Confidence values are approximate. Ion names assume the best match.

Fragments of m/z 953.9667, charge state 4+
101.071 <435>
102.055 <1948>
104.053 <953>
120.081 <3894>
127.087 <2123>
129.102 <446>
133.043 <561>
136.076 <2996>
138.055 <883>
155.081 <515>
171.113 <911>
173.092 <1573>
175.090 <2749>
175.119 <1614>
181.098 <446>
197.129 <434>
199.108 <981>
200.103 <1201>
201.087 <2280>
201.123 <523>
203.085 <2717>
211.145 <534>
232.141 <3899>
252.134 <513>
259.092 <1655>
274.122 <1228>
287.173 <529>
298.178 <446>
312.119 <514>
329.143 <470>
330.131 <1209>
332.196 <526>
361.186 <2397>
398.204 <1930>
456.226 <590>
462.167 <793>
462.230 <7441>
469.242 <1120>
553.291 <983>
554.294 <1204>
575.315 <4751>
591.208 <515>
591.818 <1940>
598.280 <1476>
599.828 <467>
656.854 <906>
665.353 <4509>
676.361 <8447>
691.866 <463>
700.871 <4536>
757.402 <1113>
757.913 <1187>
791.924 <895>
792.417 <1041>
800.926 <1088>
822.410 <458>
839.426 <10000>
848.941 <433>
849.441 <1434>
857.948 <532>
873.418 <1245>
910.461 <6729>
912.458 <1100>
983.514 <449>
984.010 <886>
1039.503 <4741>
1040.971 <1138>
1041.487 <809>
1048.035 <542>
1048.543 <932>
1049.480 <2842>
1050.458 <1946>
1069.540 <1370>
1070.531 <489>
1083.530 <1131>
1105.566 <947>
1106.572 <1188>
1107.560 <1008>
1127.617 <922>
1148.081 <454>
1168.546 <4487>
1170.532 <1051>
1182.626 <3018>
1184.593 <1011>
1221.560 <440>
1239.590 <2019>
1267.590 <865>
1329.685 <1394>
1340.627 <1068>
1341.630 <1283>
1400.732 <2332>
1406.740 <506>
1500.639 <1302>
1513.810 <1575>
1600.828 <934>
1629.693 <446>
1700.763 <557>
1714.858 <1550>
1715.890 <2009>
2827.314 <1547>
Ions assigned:
  175.12 y1 +R
  232.14 y2 +G
  361.19 y3 +E
  181.10 y3++
  462.23 y4 +T
  575.32 y5 +L
  676.36 y6 +T
  839.43 y7 +Y
  910.46 y8 +A
  1039.50 y9 +E
  1168.55 y10 +E
  1239.59 y11 +A
  1340.63 y12 +T
  1500.64 y13 +C(cam)
  1629.69 y14 +E
  1700.76 y15 +A
  1049.48 y19++
  203.09 b2 +AM
  274.12 b3 +A
  873.42 b8
  1069.54 b10 +PV
  1182.63 b11 +I
  591.82 b11++
  1329.69 b12 +F
  665.35 b12++
  1400.73 b13 +A
  700.87 b13++
  1513.81 b14 +L
  757.40 b14++
  1600.83 b15 +S
  800.93 b15++
  857.95 b16++ +N
  822.41 y7-NH3
  1221.56 y11-H2O
  1040.97 y19-NH3++
  456.23 b5-H2O
  691.87 b13-H2O++
  791.92 b15-H2O++
  792.42 b15-NH3++
  848.94 b16-H2O++
  849.44 b16-NH3++
  983.51 b19-H2O++
  984.01 b19-NH3++
  1048.04 b20-NH3++
  1148.08 b22-NH3++
  175.09 a2
  155.08 int TA-H2O
  171.11 int PT-CO
  173.09 int TA
  197.13 int PV
  199.11 int PT
  200.10 int AQ
  201.09 int AE
  201.12 int SI
  259.09 int EE
  312.12 int AEE-H2O
  329.14 int QAE
  330.13 int AEE
  332.20 int IFA
  398.20 int PTAQ
  462.17 int AEC(cam)T
  469.24 int PTAQA
  598.28 int PTAQAE
  101.07 Imm-Q
  102.06 Imm-E
  104.05 Imm-M
  120.08 Imm-F
  133.04 Imm-C(cam)
  136.08 Imm-Y
  1048.54 b20-NH3++ isotope
  1341.63 y12 isotope
Proposed peptide: AMASINERPVIFALSNPTAQAEC(cam)TAEEAYTLTEGR picked at isotope +1
Estimated confidence: 90%
Mods: carbamidomethylation on C23
Formula: C162H259N45O57S2
Monoisotopic mass: 3810.8193 Da
Matched intensity: 82%
Cleavages seen: 25 of 34
Protein: NAD-dependent malic enzyme, mitochondrial (ME2, P23368)
Position in protein: 406-440
Protein's organism: Homo sapiens
Order not shown by the fragments: A1-M2, S4-R8, P9-V10, P17-Q20

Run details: Species: Homo sapiens. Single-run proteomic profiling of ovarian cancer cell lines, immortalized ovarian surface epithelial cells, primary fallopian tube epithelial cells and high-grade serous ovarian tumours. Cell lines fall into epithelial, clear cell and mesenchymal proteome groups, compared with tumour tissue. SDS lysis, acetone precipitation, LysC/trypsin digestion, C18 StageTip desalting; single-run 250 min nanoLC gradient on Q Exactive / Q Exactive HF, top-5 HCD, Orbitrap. Recorded for this sample: material: cell line; strain: TOV112DR. Protease: trypsin. Fragmentation by HCD.